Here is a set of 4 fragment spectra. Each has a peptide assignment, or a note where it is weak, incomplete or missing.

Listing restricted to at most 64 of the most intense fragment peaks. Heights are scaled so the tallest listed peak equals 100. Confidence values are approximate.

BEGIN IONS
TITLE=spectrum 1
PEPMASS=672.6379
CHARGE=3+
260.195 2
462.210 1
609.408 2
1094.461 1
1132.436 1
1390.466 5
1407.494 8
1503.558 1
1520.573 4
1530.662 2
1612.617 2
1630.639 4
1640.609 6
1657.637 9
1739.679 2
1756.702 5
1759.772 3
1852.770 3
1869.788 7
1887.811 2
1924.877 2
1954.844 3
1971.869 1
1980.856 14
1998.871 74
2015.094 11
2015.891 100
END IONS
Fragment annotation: y2 at 260.195, y5 at 609.408, y9 at 1094.461, y13 at 1530.662, y15 at 1759.772, b10 at 1132.436, b12 at 1407.494, b13 at 1520.573, b14 at 1657.637, b15 at 1756.702, b16 at 1869.788, b12-NH3 at 1390.466, b13-NH3 at 1503.558, b14-NH3 at 1640.609, b15-NH3 at 1739.679, b16-NH3 at 1852.770, parent at 2015.891
Rank 1: QQTQHAVEGDC[Carbamidomethyl]DIHVLK + a potassium ion in place of a proton (+37.956 Da) (site open) (fairly high)

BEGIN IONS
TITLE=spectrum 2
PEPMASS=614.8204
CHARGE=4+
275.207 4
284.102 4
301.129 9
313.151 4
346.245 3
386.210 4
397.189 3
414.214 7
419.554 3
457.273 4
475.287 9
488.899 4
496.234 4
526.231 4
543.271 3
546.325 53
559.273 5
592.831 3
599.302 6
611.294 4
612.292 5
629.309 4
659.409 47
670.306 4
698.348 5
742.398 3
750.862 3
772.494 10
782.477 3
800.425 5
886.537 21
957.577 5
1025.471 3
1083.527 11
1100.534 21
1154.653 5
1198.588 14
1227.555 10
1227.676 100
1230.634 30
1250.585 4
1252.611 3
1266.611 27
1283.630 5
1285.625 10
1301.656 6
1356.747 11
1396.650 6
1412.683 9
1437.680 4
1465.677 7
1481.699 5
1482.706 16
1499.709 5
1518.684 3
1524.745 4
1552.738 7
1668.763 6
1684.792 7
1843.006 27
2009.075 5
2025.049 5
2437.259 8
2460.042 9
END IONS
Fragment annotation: none made
Rank 1: unknown

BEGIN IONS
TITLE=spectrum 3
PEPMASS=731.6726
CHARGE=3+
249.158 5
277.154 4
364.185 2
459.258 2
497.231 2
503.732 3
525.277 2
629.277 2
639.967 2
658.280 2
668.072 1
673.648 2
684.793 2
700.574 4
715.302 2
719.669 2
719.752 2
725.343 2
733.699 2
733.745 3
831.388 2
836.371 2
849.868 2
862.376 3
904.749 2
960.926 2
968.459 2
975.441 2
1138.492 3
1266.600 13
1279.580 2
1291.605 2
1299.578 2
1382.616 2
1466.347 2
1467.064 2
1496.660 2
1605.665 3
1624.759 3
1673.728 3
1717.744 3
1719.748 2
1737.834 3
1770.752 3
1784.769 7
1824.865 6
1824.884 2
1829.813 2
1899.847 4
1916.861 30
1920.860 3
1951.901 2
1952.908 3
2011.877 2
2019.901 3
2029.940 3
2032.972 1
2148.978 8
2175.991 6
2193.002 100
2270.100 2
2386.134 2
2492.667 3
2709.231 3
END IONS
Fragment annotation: y15 at 1829.813, y16 at 1916.861, y17 at 2029.940, b2 at 277.154, b3 at 364.185, b15 at 1784.769, y14-H2O^2 at 849.868, y16-NH3 at 1899.847, b4-H2O at 459.258, a2 at 249.158, parent at 2193.002
Rank 1: YISLIYTNYEAGKDDYVK, carrying a calcium ion in place of two protons (+37.947 Da) at an undetermined site (low)

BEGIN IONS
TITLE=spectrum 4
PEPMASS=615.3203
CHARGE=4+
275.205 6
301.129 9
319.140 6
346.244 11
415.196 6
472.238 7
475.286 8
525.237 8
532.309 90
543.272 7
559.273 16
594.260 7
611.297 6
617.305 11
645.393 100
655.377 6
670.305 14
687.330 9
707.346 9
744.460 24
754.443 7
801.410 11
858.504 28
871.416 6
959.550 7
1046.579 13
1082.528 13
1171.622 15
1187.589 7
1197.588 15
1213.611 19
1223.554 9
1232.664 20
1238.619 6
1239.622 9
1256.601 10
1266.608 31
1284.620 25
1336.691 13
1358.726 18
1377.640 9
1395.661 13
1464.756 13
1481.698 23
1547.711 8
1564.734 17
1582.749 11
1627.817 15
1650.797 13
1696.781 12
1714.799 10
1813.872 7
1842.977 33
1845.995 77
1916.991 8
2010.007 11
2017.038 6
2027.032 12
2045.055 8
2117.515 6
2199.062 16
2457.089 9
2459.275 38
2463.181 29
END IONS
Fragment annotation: none made
Rank 1: no peptide assigned

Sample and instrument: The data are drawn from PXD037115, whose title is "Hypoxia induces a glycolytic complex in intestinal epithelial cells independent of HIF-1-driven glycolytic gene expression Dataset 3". Source organism: Homo sapiens. The protease used was trypsin. Measured on Q Exactive. The peak lists were processed by MaxQuant, which moves fragments of known charge to their 1+ m/z.